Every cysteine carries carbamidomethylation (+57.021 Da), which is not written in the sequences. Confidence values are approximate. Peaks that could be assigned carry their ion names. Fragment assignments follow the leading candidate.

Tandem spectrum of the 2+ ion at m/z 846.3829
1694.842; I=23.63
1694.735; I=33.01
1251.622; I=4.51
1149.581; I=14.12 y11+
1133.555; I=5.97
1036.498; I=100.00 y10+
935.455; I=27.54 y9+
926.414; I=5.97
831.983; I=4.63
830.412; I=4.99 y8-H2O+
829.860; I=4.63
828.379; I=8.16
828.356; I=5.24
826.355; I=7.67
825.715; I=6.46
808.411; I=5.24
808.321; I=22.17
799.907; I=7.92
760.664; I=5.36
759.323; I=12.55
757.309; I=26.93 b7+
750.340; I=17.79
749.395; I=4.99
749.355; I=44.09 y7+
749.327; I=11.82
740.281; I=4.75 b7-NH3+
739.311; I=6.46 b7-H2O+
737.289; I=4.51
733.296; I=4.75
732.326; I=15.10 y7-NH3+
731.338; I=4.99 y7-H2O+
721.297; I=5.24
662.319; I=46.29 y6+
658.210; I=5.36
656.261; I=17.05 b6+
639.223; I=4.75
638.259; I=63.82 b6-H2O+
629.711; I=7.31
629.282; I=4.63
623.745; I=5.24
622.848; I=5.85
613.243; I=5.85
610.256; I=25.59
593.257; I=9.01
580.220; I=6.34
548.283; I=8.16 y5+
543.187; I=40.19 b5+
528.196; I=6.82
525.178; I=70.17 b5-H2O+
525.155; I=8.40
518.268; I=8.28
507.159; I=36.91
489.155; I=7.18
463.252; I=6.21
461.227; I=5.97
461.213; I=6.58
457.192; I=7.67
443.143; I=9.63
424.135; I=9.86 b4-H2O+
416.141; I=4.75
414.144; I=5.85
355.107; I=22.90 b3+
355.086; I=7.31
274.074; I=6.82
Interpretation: CPN(-nh3)STITSVSNSASQR (40%)
Observed mass: 1690.751 Da

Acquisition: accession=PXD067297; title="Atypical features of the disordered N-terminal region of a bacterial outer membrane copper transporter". Sample species: Caulobacter vibrioides NA1000. Proteins were proteolysed with trypsin. MS instrument: timsTOF Pro.